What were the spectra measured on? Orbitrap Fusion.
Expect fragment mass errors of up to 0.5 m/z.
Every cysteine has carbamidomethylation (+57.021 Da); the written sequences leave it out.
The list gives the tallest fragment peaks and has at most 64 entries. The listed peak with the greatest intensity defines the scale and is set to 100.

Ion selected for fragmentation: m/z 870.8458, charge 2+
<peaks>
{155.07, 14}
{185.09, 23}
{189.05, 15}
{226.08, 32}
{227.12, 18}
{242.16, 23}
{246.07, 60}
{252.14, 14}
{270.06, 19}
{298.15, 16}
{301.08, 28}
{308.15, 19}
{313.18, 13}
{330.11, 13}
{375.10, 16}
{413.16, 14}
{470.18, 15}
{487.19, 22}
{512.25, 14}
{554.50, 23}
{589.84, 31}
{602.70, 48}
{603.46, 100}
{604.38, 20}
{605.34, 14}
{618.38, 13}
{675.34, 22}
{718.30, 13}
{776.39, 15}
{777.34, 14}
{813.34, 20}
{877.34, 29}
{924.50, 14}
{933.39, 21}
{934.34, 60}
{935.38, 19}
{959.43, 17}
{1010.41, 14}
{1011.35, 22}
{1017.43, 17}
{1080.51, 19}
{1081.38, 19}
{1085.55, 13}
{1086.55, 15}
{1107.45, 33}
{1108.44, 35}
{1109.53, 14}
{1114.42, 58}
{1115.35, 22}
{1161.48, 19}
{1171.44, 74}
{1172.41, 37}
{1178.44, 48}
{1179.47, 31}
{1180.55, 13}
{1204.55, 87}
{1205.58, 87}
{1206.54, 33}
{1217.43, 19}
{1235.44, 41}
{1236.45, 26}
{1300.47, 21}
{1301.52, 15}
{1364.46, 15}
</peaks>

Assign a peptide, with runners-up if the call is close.
MGGMEGPFGGGM(ox)ENMGR(+10)
Estimated confidence: fairly high
Not ruled out: none

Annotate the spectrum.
[(185.09, "y1+"), (189.05, "b2+"), (242.16, "y2+"), (246.07, "b3+"), (470.18, "y4-NH3+"), (487.19, "y4+"), (589.84, "y11++"), (618.38, "y12++"), (877.34, "y8+"), (934.34, "y9+"), (935.38, "y9+ isotope"), (1081.38, "y10+"), (1107.45, "b12-H2O+"), (1161.48, "y11-NH3+"), (1178.44, "y11+"), (1179.47, "y11+ isotope"), (1217.43, "y12-H2O+"), (1235.44, "y12+"), (1364.46, "y13+")]

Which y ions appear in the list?
y1, y2, y4, y8, y9, y10, y11, y12 and y13.

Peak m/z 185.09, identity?
The ion y1+ accounts for m/z 185.09: the last residue (R), charge 1+.

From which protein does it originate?
Heterogeneous nuclear ribonucleoprotein M (HNRNPM, P52272), residues 346 to 362.

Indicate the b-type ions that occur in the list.
b2 and b3.